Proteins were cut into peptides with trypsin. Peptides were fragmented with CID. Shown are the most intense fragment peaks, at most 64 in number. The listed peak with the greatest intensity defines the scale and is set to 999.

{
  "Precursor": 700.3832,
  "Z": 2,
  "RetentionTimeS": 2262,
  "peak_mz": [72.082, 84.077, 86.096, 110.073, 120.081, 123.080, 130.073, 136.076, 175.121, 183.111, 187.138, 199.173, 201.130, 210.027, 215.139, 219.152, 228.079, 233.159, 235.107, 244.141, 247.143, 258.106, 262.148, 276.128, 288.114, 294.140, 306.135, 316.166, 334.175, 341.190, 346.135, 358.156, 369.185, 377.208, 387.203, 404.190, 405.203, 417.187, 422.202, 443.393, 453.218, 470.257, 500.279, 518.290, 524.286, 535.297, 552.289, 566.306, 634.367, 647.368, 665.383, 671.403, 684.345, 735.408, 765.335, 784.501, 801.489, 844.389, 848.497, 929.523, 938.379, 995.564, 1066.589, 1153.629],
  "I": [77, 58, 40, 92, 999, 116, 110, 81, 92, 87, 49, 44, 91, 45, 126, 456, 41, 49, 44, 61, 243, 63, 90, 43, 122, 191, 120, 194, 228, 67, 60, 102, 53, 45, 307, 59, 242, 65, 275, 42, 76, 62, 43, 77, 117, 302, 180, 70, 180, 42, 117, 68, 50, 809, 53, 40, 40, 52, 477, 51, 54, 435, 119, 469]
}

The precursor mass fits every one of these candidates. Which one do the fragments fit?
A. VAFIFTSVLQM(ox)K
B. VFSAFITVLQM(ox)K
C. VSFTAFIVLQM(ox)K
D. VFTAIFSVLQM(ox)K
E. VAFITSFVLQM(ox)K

Selected: B, VFSAFITVLQM(ox)K. Counting the matched b and y ions gives 3 for A, 11 for B, 5 for C, 5 for D and 3 for E.

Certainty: near certain
Peak annotations: imm V (72.082), imm L/I (86.096), imm F (120.081), int(IT) (215.139), a2 (219.152), int(FS) (235.107), b2 (247.143), b3-H2O (316.166), b3 (334.175), b4-H2O (387.203), y3 (422.202), a5 (524.286), y4 (535.297), b5 (552.289), y5 (634.367), b6-H2O (647.368), y6 (735.408), y7 (848.497), y8 (995.564), y9 (1066.589), y10 (1153.629)